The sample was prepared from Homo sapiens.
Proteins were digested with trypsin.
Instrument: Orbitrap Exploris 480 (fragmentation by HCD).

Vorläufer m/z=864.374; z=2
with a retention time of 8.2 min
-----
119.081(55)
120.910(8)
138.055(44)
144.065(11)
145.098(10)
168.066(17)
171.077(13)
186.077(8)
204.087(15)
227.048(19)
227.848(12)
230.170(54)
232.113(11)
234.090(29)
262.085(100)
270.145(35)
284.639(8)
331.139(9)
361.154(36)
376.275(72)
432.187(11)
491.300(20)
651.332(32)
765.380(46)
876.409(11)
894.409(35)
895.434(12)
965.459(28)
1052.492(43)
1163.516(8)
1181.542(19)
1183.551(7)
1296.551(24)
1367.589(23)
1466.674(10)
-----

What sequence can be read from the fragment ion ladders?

Charge 2+ and m/z 864.374 put the neutral mass of the precursor at 1726.733 Da.

y ions in order from the C-terminus, measured from water plus a proton (19.018):
y1 376.275: +357.257 = K(+229.16)
y2 491.300: +115.025 = D
y3 651.332: +160.032 = C(+57.02)
y4 765.380: +114.048 = N
y5 894.409: +129.029 = E
y6 965.459: +71.050 = A
y7 1052.492: +87.033 = S
y8 1181.542: +129.050 = E
y9 1296.551: +115.009 = D
y10 1367.589: +71.038 = A
y11 1466.674: +99.085 = V
Between the last y ion and the whole peptide (MH+): 261.07 = possibly C(+57.02) + T, or M(+15.99) + N (order not shown)

b series, read from the N-terminus, starting from a proton (1.007):
b2 262.085: +261.078 = possibly C(+57.02) + T, or M(+15.99) + N (order not shown)
b3 361.154: +99.069 = V
b4 432.187: +71.033 = A

These steps get as far as <gap 261.078>VADESAENC(cam)DK(tmt), leaving the gaps open.

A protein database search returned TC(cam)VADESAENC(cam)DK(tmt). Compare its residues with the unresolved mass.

261.078: TC(cam), 261.078 by calculation
Whole peptide: calculated 1726.734 Da, measured 1726.733.

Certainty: 0.99
Annotated peaks: 230.17 intact tag, 234.09 a2, 262.09 b2, 361.15 b3, 376.28 y1, 432.19 b4, 491.30 y2, 651.33 y3, 765.38 y4, 876.41 y5-H2O, 894.41 y5, 965.46 y6, 1052.49 y7, 1163.52 y8-H2O, 1181.54 y8, 1296.55 y9, 1367.59 y10, 1466.67 y11